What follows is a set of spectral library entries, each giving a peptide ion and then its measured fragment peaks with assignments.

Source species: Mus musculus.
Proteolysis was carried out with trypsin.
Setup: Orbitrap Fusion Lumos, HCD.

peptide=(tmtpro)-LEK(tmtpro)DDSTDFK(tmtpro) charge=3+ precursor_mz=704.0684
348.257(100)
977.537(52)
230.170(32)
178.261(32)
977.035(30)
305.214(23) whole tag
451.320(22) y_1+
598.389(21) y_2+
976.032(18)
605.352(17) b_5++
366.267(17)
901.496(14) y_5+
159.092(13)
248.194(12)
1796.938(12)
969.030(11)
638.710(11)
756.904(11) b_8++
418.298(10) b_1+
1798.953(10)
388.289(10)
323.225(10)
1795.935(9)
444.761(9)
975.530(8)
547.347(7) b_2+
1802.953(7)
1356.688(7)
1016.522(7) y_6+
1790.911(6)
547.839(6) b_4++
1355.676(6)
1801.949(6)
1052.570(6)
619.701(6)
713.416(6) y_3+
670.695(5)
968.527(5)
941.517(5)
903.997(5)
136.075(5)
191.066(5)
1789.910(5)
562.344(5)
747.452(5)
1780.916(5)
446.234(5)
1724.908(4)
210.026(4)
120.081(4) imm F
390.303(4) a_1+
782.430(4) y_8++
941.017(4)
957.553(4)
110.071(4)
991.535(4)
967.536(4)
175.119(4)
442.267(4)
1778.914(4)
937.543(4)
1650.864(3)
1512.814(3) b_8+
814.471(3)
Estimated probability: 99%

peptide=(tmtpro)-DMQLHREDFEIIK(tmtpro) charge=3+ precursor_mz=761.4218
178.264(100)
1063.565(76)
451.320(71) y_1+
932.517(57)
1062.060(40)
230.170(34)
178.254(32)
420.241(31) b_1+
803.889(29) b_10++ isotope
175.119(24)
305.214(23) whole tag
564.405(20) y_2+
388.289(20)
110.071(18) imm H
548.376(18)
792.421(18) b_4+
803.382(18) b_10++
348.256(17)
665.832(17) b_8++ isotope
1054.560(17)
665.330(16) b_8++
916.465(16) b_12++
679.346(16) b_3+
432.160(16)
1027.543(15)
747.469(15)
323.225(15)
1975.033(14)
466.264(14)
864.074(14)
136.075(14)
1646.073(13)
648.353(13)
210.025(13)
1971.995(12)
551.280(12) b_2+
1042.551(12)
417.177(11)
1049.238(11)
1968.987(11)
1344.367(11)
292.000(11)
226.118(10)
552.372(9)
409.947(9)
254.781(9)
338.057(9)
237.978(9)
195.474(9)
161.815(8)
185.101(8)
169.076(8)
191.717(8)
155.321(8)
101.071(7) imm Q
111.630(7)
147.112(7)
114.220(7)
111.780(7)
125.669(6)
120.080(6) imm F
103.683(6)
108.536(6)
109.446(6)
Estimated probability: 99%

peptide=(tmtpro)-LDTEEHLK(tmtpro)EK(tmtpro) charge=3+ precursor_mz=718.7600
178.260(100)
999.071(74)
210.025(63)
230.171(58)
998.067(49)
451.321(45) y_1+
731.442(43)
533.326(41) b_2+
305.215(33) whole tag
348.257(33)
997.567(30)
580.366(24) y_2+
892.458(22) b_5+
388.288(21)
1035.604(21)
313.187(21)
178.053(20)
563.378(20) y_4++
418.300(19) b_1+
763.412(18) b_4+
787.952(17) b_8++
1845.028(16)
963.545(16)
990.560(15)
1012.666(15) y_3+
811.476(15) y_8++
110.071(14) imm H
1105.684(14)
158.964(14)
989.063(14)
1029.518(14) b_6+
504.311(14)
227.102(13)
675.405(13)
701.344(13)
869.988(13)
1841.004(12)
407.266(12)
232.177(11)
323.226(11)
1581.854(11)
589.399(11)
674.413(11)
852.979(11)
175.119(10)
1801.906(10)
833.314(10)
634.372(10) b_3+
366.266(10)
530.622(9)
869.489(9)
205.214(9)
321.210(9)
215.572(8)
228.698(8)
513.235(8)
403.613(8)
173.149(8)
274.877(8)
191.674(8)
101.071(7)
114.267(7)
119.001(6)
114.360(5)
Estimated probability: 99%

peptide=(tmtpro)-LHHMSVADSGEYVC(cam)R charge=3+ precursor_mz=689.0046
657.322(100)
251.151(49)
907.930(43)
323.225(35)
870.380(33) y_7+
110.071(29) imm H
839.399(28)
635.309(19)
234.124(18)
605.622(18)
178.261(18)
1159.519(17)
773.879(17)
166.061(16)
223.156(16)
388.211(15)
985.408(14) y_8+
1056.444(14) y_9+
175.119(12) y_1+
651.307(12)
1153.500(11)
680.315(11)
1355.571(11) y_12-H2O+
370.199(11)
269.107(10)
597.282(10) y_4+
1155.515(9) y_10+
1158.513(8)
787.346(8)
210.026(7)
178.134(7)
677.325(6)
193.109(6)
230.170(6)
275.126(6)
1658.708(6)
318.124(5) y_2-NH3+
366.214(5)
746.819(5) y_13-H2O++
945.480(5)
1492.629(5) y_13-H2O+
1521.670(5)
473.243(5)
1224.532(4) y_11-H2O+
415.730(4)
303.121(4)
783.345(4) y_6+
829.868(4)
677.383(4)
1520.666(4)
899.412(4)
1657.725(4)
1205.502(4)
829.363(3)
609.794(3)
258.099(3)
1389.616(3)
691.322(3)
726.323(3) y_5+
898.917(3)
434.219(3) y_3+
158.093(3) y_1-NH3+
1199.492(3)
338.128(3)
Estimated probability: 99%